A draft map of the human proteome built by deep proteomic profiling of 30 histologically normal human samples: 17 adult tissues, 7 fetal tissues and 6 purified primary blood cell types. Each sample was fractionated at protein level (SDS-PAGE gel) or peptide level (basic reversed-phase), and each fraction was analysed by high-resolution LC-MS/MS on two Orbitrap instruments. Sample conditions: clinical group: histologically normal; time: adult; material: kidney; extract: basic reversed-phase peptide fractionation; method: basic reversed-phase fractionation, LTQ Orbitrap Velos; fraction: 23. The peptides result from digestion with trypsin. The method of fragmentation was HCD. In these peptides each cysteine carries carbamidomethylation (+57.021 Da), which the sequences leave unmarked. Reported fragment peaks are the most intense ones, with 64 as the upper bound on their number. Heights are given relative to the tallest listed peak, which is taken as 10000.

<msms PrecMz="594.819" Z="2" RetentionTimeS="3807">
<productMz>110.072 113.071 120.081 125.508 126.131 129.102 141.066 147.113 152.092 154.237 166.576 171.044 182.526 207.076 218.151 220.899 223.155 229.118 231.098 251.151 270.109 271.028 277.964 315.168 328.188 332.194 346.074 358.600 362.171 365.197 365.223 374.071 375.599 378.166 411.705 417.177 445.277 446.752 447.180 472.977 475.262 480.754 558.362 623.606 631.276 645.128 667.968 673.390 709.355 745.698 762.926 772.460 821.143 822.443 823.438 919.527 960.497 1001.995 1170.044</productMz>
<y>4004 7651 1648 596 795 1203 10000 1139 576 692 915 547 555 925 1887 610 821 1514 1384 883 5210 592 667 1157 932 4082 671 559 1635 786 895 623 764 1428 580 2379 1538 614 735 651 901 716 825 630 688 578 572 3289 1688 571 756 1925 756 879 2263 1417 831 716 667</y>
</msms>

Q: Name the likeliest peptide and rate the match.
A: [Carbamyl]-PEFVDIINAK, probability 0.99

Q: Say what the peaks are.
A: 141.07: b1+; 113.07: a1+; 270.11: b2+; 332.19: y3+; 673.39: y6+; 417.18: b3+; 772.46: y7+; 218.15: y2+; 120.08: imm(F); 362.17: int FVD; 445.28: y4+; 229.12: int DI; 919.53: y8+; 129.10: y1-H2O+; 315.17: y3-NH3+; 147.11: y1+; 328.19: int VDI; 558.36: y5+; 631.28: b5+

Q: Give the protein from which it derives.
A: Triosephosphate isomerase (TPI1, P60174), residues 239 to 248.

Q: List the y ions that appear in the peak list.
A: y1, y2, y3, y4, y5, y6, y7 and y8.

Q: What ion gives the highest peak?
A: Peak m/z 141.066 -> b1+: the first residue (P), charge 1+.